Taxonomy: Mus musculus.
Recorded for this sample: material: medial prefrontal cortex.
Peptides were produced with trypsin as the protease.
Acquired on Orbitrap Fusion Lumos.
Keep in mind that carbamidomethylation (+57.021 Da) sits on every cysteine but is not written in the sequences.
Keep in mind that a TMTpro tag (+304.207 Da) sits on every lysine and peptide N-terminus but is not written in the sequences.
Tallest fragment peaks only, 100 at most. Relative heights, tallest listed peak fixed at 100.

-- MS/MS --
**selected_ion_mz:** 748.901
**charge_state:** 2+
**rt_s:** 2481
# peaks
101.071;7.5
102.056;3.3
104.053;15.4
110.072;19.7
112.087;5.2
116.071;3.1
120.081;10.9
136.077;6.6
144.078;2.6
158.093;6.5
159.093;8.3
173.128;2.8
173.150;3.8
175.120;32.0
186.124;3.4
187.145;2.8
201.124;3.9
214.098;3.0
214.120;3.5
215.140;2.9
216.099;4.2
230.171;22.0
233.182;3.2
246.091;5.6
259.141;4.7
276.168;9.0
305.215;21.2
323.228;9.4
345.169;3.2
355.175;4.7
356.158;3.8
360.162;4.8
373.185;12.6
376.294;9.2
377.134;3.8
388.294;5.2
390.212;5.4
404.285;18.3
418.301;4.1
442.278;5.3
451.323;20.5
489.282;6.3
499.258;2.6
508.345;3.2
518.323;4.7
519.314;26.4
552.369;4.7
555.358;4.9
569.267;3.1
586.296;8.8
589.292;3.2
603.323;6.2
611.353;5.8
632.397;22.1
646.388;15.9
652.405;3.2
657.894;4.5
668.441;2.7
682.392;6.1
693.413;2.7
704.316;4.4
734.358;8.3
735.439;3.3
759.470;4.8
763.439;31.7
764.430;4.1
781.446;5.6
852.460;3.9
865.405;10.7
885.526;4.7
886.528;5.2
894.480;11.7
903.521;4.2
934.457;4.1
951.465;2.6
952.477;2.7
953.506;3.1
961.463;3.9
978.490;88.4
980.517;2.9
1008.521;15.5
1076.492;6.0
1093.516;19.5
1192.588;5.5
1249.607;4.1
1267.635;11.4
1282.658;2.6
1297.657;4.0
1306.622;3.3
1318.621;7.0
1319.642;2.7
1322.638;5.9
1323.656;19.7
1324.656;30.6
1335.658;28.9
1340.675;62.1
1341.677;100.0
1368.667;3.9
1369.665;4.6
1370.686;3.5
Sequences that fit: {"VDLMMNVNTR": "99%"}
Modifications: only the fixed ones | Elemental formula: C56[13C]7H110N16[15N]2O19S2 | Intensity explained: 41% | Cleavages seen: 9 of 9 | Measured neutral mass: 1495.787 Da
Peak annotations: 978.49 y8 | 175.12 y1 | 763.44 b4 | 519.31 b2 | 632.40 b3 | 305.22 whole tag | 1093.52 y9 | 404.29 b1 | 1008.52 b6 | 104.05 imm. M | 373.19 y3-NH3 | 894.48 b5 | 865.41 y7 | 376.29 a1 | 276.17 y2 | 586.30 y5-NH3 | 734.36 y6 | 158.09 y1-NH3 | 489.28 y4 | 603.32 y5 | 1076.49 y9-NH3 | 390.21 y3 | 112.09 imm. R-NH3 | 360.16 internal DLM | 259.14 y2-NH3 | 961.46 y8-NH3 | 377.13 internal MMN | 735.44 a4
Probable second peptide in the scan: VNQIGSVTESLQACK (3+), giving 451.32 y1 | 611.35 y2 | 646.39 b3 | 682.39 y3 | 759.47 b4 | 903.52 b6